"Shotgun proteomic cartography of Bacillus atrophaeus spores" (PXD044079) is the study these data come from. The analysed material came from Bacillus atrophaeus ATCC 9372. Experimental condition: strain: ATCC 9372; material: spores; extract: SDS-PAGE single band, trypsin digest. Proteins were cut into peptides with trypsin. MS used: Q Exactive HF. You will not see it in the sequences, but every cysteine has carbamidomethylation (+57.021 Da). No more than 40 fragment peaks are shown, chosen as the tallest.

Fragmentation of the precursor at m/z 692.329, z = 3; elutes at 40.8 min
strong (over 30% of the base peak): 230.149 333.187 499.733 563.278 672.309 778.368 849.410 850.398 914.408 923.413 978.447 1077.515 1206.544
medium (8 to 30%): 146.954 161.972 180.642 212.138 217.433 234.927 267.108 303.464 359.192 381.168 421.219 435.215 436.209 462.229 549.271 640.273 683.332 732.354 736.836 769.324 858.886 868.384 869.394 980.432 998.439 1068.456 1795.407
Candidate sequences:
1. TKEMLEHEVEASQTEGTR (99%)
Chemical formula: C84H139N25O34S | Calculated monoisotopic mass: 2073.9637 Da | Explained intensity: 81% | Backbone bonds with an ion: 12 of 17 | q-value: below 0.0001 | Source protein: 6-phospho-beta-glucosidase (BATR1942_17235, A0ABM5M2X5) | Location: 263-280 | Organism: Bacillus atrophaeus
Peak annotations:
978.447,y(9)
849.410,y(8)
778.368,y(7)
923.413,y(16)^2
1077.515,y(10)
230.149,b(2)
563.278,y(5)
499.733,b(8)^2
672.309,y(12)^2
850.398,y(15)-17^2
914.408,y(16)-18^2
333.187,y(3)
1206.544,y(11)
435.215,b(7)^2
359.192,b(3)
462.229,y(4)
549.271,b(9)^2
212.138,b(2)-18
267.108,int(EH)
858.886,y(15)^2
980.432,b(8)-18
732.354,b(6)
736.836,y(13)^2
381.168,y(7)-17^2